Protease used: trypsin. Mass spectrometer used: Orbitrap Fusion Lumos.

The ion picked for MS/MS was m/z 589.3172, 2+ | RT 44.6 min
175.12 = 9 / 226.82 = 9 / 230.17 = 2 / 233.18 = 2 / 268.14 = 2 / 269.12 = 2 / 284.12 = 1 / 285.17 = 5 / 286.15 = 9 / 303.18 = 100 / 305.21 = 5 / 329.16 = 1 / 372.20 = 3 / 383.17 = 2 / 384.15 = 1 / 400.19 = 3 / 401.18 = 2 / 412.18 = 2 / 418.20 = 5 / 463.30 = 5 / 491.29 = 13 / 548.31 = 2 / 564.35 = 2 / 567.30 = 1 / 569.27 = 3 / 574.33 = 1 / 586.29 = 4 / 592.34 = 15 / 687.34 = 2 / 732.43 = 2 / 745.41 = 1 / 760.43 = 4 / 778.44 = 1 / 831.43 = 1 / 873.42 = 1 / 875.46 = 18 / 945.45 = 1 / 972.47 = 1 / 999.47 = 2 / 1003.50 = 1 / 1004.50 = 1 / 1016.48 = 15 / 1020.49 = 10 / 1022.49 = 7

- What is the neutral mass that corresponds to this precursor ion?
  M = (m/z − 1.00728) × 2 = 1176.620 Da.

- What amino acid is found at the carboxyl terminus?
  Arginine, written R.

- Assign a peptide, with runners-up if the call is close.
  #1 [TMTpro]-WTPAN[Deamidated]QR - very high

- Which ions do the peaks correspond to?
  y1 = 175.12; y2 = 303.18; y3 = 418.20; y5 = 586.29; y6 = 687.34; b1 = 491.29; b2 = 592.34; b4 = 760.43; b5 = 875.46; y2-H2O = 285.17; y2-NH3 = 286.15; y3-H2O = 400.19; y3-NH3 = 401.18; y5-NH3 = 569.27; b2-H2O = 574.33; a1 = 463.30; a2 = 564.35; a4 = 732.43; internal-PAN[Deamidated] = 284.12; internal-PAN[Deamidated]Q = 412.18; cleaved tag = 305.21

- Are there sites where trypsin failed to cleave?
  Zero missed sites.

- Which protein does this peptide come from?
  Citrate synthase (citZ, Q6MQB4), residues 373 to 379.

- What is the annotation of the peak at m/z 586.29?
  m/z 586.29 corresponds to y5, i.e. the last 5 residues (PANQR), charge 1+.

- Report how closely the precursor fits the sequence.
  Calculated m/z: 589.3179; error: -1.2 ppm.